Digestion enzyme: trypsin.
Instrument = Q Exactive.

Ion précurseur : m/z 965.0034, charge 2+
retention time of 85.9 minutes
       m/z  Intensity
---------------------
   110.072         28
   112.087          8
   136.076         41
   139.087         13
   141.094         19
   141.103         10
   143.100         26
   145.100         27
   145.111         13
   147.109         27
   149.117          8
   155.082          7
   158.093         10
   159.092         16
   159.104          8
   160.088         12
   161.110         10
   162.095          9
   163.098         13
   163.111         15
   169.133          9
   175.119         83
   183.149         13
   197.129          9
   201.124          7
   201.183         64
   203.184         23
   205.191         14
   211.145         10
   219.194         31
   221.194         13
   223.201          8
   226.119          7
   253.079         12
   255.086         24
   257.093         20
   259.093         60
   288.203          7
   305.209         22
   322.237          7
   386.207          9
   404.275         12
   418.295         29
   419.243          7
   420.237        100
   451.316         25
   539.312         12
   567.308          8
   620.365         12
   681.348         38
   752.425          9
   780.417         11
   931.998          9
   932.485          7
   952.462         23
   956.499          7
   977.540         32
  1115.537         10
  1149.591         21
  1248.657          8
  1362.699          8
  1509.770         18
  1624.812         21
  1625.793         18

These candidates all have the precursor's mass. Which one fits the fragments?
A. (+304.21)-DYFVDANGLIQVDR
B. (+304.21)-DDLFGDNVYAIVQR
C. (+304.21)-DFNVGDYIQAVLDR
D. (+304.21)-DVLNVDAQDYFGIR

Option C: (+304.21)-DFNVGDYIQAVLDR.

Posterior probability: 99%
Fragment annotation: 175.12 is y1, 977.54 is y8, 1149.59 is y10, 1248.66 is y11, 1362.70 is y12, 1509.77 is y13, 420.24 is b1, 567.31 is b2, 681.35 is b3, 780.42 is b4, 952.46 is b6, 1115.54 is b7, 158.09 is y1-17, 386.21 is y3-17, 539.31 is a2, 752.43 is a4, 956.50 is p-17^2, 112.09 is imm(R-17), 136.08 is imm(Y)